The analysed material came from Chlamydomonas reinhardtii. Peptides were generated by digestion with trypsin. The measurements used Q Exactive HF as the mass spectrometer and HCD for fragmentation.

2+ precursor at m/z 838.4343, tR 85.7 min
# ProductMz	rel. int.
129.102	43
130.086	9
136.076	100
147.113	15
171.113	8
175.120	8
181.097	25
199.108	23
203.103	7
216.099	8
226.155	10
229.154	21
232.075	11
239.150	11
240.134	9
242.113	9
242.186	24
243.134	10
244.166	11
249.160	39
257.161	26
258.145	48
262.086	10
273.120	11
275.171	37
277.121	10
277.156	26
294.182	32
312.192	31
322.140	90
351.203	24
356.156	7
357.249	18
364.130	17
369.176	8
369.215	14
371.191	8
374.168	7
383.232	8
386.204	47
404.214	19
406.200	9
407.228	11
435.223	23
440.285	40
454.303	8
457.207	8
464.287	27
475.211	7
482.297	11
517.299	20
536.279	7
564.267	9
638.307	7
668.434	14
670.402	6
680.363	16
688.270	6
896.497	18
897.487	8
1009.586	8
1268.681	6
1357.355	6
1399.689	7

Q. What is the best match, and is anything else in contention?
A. IYMSGDLPEGNVRPK
Probability correct: 99%
Alternatives: none found

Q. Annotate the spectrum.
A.
- imm(Y), 136.08
- y1-H2O, 129.10
- a2, 249.16
- b2, 277.16
- y8, 896.50
- y1, 147.11
- y2, 244.17
- y2-H2O, 226.16
- y1-NH3, 130.09
- y9, 1009.59
- y13, 1399.69
- y6, 670.40
- y12, 1268.68

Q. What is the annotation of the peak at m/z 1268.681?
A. You are looking at y12 at m/z 1268.681, which corresponds to the last 12 residues (SGDLPEGNVRPK), charge 1+.

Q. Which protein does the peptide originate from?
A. Calponin-homology (CH) domain-containing protein (CHLRE_17g704300v5, A0A2K3CP55), residues 853 to 867.

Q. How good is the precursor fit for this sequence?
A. The error is +8.4 ppm, given a calculated m/z of 838.4272.